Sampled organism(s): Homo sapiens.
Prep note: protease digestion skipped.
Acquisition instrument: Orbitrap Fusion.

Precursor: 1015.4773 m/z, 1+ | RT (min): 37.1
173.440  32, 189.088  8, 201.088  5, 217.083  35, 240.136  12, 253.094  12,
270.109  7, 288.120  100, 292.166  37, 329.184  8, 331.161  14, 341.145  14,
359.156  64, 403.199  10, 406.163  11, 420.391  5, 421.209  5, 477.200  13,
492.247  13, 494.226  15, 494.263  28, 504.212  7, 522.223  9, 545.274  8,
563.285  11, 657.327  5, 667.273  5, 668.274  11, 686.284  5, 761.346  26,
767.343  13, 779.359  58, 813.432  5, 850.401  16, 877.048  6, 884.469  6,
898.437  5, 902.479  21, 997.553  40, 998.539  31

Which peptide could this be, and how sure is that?
1. SEAAYKEAF (prob. 99%)

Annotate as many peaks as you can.
189.088	a2
201.088	internal-EA
217.083	b2
288.120	b3
292.166	internal-YK
329.184	internal-KEA
331.161	a4
341.145	b4-H2O
359.156	b4
403.199	internal-YKE-H2O
421.209	internal-YKE
492.247	internal-AYKE
494.226	a5
494.263	y4
504.212	b5-H2O
522.223	b5
657.327	y5
761.346	b7-H2O
779.359	b7
850.401	b8

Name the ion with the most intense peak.
The ion b3 accounts for m/z 288.120: the first 3 residues (SEA), charge 1+.